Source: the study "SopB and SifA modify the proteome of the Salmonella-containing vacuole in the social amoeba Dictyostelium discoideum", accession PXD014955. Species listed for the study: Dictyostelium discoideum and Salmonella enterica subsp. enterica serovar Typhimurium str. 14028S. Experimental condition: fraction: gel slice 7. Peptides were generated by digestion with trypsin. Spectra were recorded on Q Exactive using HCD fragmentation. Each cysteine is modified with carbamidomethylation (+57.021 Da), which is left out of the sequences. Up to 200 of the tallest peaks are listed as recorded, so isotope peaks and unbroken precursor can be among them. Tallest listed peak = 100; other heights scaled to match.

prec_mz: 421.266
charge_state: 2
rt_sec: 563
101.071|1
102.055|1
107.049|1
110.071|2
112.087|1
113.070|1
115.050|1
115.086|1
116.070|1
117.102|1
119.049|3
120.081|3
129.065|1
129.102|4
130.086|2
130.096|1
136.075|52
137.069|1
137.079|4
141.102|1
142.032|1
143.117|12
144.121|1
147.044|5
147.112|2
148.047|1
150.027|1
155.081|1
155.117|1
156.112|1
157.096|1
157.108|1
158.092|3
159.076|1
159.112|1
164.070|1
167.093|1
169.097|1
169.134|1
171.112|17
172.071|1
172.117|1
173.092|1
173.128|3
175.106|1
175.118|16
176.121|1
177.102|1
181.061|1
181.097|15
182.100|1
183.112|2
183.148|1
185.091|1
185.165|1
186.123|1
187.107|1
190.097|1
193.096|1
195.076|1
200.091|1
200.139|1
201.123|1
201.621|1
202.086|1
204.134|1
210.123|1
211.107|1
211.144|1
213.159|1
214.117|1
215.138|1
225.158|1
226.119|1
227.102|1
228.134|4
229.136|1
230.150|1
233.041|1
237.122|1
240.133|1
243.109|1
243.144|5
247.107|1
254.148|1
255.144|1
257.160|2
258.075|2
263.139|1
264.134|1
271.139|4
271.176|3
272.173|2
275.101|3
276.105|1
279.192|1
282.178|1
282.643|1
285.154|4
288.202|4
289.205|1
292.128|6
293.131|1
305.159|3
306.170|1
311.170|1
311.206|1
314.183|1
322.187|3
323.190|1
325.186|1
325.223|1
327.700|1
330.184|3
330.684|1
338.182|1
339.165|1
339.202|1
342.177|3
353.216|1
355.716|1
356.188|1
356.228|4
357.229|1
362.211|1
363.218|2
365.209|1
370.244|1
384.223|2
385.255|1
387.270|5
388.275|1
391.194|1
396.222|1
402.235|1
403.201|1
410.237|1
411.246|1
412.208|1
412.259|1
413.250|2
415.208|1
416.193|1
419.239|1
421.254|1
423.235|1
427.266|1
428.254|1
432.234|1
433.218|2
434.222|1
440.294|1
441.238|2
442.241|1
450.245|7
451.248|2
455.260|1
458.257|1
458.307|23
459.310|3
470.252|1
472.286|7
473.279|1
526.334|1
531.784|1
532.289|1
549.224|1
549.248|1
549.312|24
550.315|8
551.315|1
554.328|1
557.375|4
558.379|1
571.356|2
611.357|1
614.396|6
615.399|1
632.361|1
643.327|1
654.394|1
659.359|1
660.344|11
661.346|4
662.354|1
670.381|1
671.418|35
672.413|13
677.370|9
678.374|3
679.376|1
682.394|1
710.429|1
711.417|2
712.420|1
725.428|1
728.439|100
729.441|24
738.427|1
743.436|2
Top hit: IGGGVAVIR
ID confidence: 99%
Other contenders: nothing close
PTMs: none; Chemical formula: C37H68N12O10; Calculated monoisotopic mass: 840.5181 Da; Share of listed intensity explained: 52%; Backbone bonds with an ion: 8 of 8; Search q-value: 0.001; From protein: 60 kDa heat shock protein, mitochondrial (hspA, Q54J97); Location: 388-396; Species: Dictyostelium discoideum; Measured neutral mass: 840.517 Da
Peaks accounted for: y1 = 175.118; y2 = 288.202; y3 = 387.270; y4 = 458.307; y5 = 557.375; y5^2 = 279.192; y6 = 614.396; y7 = 671.418; y8 = 728.439; b2 = 171.112; b3 = 228.134; b4 = 285.154; b5 = 384.223; b6 = 455.260; b7 = 554.328; y1-H2O = 157.108; y1-NH3 = 158.092; y2-NH3 = 271.176; y3-NH3 = 370.244; y4-H2O = 440.294; y7-NH3 = 654.394; y7-NH3^2 = 327.700; y8-NH3 = 711.417; b3-H2O = 210.123; a2 = 143.117; a3 = 200.139; a4 = 257.160; a5 = 356.228; a6 = 427.266; a7 = 526.334; p-H2O^2 = 412.259; int GG = 115.050; int GV-CO = 129.102; int GV = 157.096; int GGG = 172.071; int VI-CO = 185.165; int VI = 213.159; int GGV = 214.117; int GGGV = 271.139; Imm-R-NH3 = 112.087; a2 13C = 144.121; b2 13C = 172.117; y1 13C = 176.121; b3 13C = 229.136; y2 13C = 289.205; a5 13C = 357.229; y3 13C = 388.275; y4 13C = 459.310; y5 13C = 558.379; y6 13C = 615.399; y8-NH3 13C = 712.420; y8 13C = 729.441